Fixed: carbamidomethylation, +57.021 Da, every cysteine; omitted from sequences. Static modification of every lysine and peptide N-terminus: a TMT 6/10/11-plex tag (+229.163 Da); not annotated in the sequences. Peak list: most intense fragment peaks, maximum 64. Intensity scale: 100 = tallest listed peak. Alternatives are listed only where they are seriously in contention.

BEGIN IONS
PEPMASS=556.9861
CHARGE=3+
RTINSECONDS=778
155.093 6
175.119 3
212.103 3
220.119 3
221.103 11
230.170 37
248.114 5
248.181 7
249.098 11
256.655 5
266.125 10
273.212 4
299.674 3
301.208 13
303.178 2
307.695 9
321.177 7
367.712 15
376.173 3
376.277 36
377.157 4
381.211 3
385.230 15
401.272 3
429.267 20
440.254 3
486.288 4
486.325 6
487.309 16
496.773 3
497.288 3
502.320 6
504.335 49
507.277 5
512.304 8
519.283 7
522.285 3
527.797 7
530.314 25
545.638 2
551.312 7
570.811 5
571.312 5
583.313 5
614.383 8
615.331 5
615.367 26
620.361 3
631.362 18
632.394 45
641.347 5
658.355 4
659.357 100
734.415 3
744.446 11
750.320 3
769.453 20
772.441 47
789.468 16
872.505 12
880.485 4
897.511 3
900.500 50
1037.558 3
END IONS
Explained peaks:
659.357: b4+
900.500: b6+
504.335: y2+
772.441: b5+
632.394: y3+
230.170: whole tag
376.277: y1+
615.367: y3-NH3+
530.314: b3+
769.453: y4+
429.267: b2+
631.362: a4+
487.309: y2-NH3+
385.230: y4++
301.208: b1+
872.505: a6+
744.446: a5+
266.125: QH internal
614.383: y3-H2O+
512.304: b3-H2O+
519.283: b7++
551.312: prec-NH3+++
486.325: y2-H2O+
502.320: a3+
641.347: b4-H2O+
583.313: b8++
880.485: y5-NH3+
273.212: a1+
401.272: a2+
897.511: y5+
1037.558: b7+
497.288: y6-NH3++
Best candidate: AQTELQHQQK, probability 99%
Mods: only the fixed ones; Precursor mass error: +0.2 ppm; Matched intensity: 79%; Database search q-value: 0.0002; Measured neutral mass: 1667.936 Da; Residues the ladder does not order: none

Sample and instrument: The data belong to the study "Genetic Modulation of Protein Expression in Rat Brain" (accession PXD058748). Source species: Rattus norvegicus. The sample: material: whole brain. The peptides come from proteins digested with trypsin. Fragment spectra were generated by HCD and measured on Orbitrap Fusion.